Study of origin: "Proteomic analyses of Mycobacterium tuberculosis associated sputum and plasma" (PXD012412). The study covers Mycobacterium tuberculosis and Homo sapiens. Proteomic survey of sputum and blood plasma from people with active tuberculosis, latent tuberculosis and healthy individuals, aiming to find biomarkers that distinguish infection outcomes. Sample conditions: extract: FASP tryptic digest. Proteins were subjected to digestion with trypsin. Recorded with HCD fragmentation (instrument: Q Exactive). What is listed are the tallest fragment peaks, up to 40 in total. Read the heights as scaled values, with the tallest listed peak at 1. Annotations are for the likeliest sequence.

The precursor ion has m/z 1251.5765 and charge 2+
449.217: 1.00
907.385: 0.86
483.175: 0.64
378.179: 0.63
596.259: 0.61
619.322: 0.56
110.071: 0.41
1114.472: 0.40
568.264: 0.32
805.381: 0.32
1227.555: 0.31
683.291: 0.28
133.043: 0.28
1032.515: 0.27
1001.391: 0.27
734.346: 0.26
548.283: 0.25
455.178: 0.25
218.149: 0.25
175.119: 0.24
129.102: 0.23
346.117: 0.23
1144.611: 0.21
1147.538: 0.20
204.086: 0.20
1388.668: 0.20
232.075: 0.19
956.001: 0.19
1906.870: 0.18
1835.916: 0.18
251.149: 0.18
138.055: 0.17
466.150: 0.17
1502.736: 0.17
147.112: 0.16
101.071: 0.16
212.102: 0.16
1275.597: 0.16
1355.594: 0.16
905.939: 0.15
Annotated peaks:
imm. Q	101.071
imm. H	110.071
y1-H2O	129.102
imm. C(cam)	133.043
y1	147.112
y2	218.149
internal AC[Carbamidomethyl]	232.075
internal HL	251.149
b3	346.117
y3	378.179
y4	449.217
a4	455.178
b4-NH3	466.150
b4	483.175
y5	548.283
a5	568.264
b5	596.259
y6	619.322
b6	683.291
y7	734.346
y8	805.381
b9	1001.391
y10	1032.515
b10	1114.472
y11	1147.538
b11	1227.555
y12	1275.597
y13	1388.668
y18	1906.870
Rank 1: NAC[Carbamidomethyl]HLSC[Carbamidomethyl]SALLQDNIADAVAC[Carbamidomethyl]AK
Certainty: 99%
Modified residues: carbamidomethylation on C3, carbamidomethylation on C7 and carbamidomethylation on C21
Molecular formula: C101H168N32O36S3
Calculated mass: 2501.1461 Da
Precursor error: -3.1 ppm
Explained intensity: 78%
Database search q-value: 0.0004
Protein: Lysozyme C (LYZ, P61626)
Position in protein: 93-115
Organism: Homo sapiens
Measured neutral mass: 2501.138 Da
Specificity: one end was not made by the enzyme
Residues the ladder does not order: N1-C3, C7-A9, N14-I15